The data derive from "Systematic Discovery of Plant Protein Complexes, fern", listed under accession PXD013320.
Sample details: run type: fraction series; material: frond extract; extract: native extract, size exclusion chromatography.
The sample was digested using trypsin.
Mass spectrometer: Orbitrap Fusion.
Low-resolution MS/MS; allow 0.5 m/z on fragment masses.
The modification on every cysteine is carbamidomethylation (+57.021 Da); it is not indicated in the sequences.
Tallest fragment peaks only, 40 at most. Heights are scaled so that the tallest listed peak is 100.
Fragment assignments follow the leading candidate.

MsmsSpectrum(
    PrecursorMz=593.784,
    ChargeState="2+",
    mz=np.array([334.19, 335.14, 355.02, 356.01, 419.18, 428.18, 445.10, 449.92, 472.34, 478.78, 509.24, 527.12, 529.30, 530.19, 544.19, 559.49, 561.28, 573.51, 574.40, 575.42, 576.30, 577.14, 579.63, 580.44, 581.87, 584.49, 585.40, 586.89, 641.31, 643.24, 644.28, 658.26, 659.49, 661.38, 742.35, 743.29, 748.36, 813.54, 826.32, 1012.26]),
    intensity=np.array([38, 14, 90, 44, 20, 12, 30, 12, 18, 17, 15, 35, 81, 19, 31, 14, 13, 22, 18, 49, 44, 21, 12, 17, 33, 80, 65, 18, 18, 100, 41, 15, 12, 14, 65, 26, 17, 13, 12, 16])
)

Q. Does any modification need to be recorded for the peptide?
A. No, none.

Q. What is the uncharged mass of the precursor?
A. 1185.553 Da; that is (m/z − 1.00728) times 2.

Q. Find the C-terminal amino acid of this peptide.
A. Arginine (R).

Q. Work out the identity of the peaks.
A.
m/z 529.30: y4
m/z 643.24: y5
m/z 742.35: y6
m/z 813.54: y7
m/z 445.10: b5
m/z 544.19: b6
m/z 658.26: b7
m/z 826.32: b9
m/z 1012.26: b10
m/z 428.18: b5-NH3
m/z 584.49: precursor-H2O²⁺
m/z 530.19: y4+i
m/z 644.28: y5+i
m/z 743.29: y6+i

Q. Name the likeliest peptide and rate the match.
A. GSDNAVNPAWR, probability 0.99

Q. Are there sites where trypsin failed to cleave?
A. Zero missed sites.

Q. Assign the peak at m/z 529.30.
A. m/z 529.30, ion y4, the last 4 residues (PAWR), charge 1+.